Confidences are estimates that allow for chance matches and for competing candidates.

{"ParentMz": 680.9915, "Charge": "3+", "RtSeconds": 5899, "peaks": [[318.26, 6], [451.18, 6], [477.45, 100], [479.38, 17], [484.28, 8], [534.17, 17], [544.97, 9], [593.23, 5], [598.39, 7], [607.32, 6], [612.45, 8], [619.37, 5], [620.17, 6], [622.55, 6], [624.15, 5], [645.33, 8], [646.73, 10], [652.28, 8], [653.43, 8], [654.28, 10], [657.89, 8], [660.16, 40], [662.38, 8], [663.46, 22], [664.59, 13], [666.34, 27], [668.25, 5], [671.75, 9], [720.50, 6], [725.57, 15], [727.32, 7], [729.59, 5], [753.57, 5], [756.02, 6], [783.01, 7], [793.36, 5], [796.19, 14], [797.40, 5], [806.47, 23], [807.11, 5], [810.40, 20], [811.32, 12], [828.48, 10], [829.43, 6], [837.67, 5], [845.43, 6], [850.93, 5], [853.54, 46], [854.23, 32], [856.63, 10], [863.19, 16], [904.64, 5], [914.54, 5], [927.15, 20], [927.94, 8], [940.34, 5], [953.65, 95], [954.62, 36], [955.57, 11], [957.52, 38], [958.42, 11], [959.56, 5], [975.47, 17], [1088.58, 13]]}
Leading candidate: (cam)-MM(ox)DFETFLPMLQHISK
P(correct): 70%
Close rivals: M(cam)M(ox)DFETFLPMLQHISK, 10%; (cam)-M(ox)MDFETFLPMLQHISK, 5%
Annotation for the first candidate: b2-18 318.26, b3 451.18, y8^2 477.45, y4 484.28, y9^2 534.17, b8^2 544.97, b4 598.39, y5 612.45, y11^2 657.89, y6 725.57, b5 727.32, y13^2 796.19, b6-18 810.40, b6-18 isotope 811.32, b6 828.48, b6 isotope 829.43, y14^2 853.54, y7 856.63, b14^2 904.64, y15^2 927.15, y8 953.65, y8 isotope 954.62, b7-18 957.52, b7-18 isotope 958.42, b7 975.47, b8 1088.58

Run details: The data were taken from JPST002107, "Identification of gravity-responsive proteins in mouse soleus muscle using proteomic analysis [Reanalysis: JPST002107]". Sample source (organism): Mus musculus. Experimental condition: strain: C57BL/6J; material: soleus muscle; treatment: hypergravity. The protease used was trypsin. The peptides were measured on LTQ Orbitrap Elite. Low-resolution MS/MS; allow 0.5 m/z on fragment masses.